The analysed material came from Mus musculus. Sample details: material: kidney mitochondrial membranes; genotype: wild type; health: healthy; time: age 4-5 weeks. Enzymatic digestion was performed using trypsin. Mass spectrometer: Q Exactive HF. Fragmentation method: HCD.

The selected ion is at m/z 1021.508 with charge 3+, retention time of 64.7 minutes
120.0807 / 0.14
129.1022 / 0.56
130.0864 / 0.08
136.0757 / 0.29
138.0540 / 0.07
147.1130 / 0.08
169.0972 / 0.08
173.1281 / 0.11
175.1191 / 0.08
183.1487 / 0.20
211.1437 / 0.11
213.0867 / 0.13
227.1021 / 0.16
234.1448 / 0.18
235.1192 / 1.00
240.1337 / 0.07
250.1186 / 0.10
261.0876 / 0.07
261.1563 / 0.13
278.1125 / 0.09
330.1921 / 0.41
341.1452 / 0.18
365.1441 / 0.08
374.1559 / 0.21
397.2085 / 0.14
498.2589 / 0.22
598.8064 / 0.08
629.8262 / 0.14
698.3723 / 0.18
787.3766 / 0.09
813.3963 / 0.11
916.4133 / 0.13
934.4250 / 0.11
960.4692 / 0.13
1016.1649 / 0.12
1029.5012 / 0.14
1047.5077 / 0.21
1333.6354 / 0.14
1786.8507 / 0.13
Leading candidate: HPLSSPADEIKTPDQIMELFDSITYSK (confidence 0.90)
PTMs: none; Chemical formula: C136H212N32O46S; Calculated mass: 3061.4954 Da; Matched intensity: 79%; Source protein: Aminopeptidase N (Anpep, P97449); Termini: one end was not made by the enzyme; Stretches of unproven order: H1-P2, L3-E9, K11-T12, P13-I16, M17-L19, S22-I23
Labelled peaks: 120.0807 = imm. F; 129.1022 = y1-H2O+; 130.0864 = y1-NH3+; 136.0757 = imm. Y; 147.1130 = y1+; 169.0972 = int PA; 183.1487 = int PL-CO; 211.1437 = int PL; 213.0867 = int PD; 234.1448 = y2+; 235.1192 = b2+; 330.1921 = b3-H2O+; 341.1452 = int PDQ; 397.2085 = y3+; 498.2589 = y4+; 629.8262 = b12-H2O++; 698.3723 = y6+; 787.3766 = b8-H2O+; 813.3963 = y7+; 916.4133 = b9-H2O+; 934.4250 = b9+; 960.4692 = y8+; 1029.5012 = b10-H2O+; 1047.5077 = b10+; 1333.6354 = y11+; 1786.8507 = y15+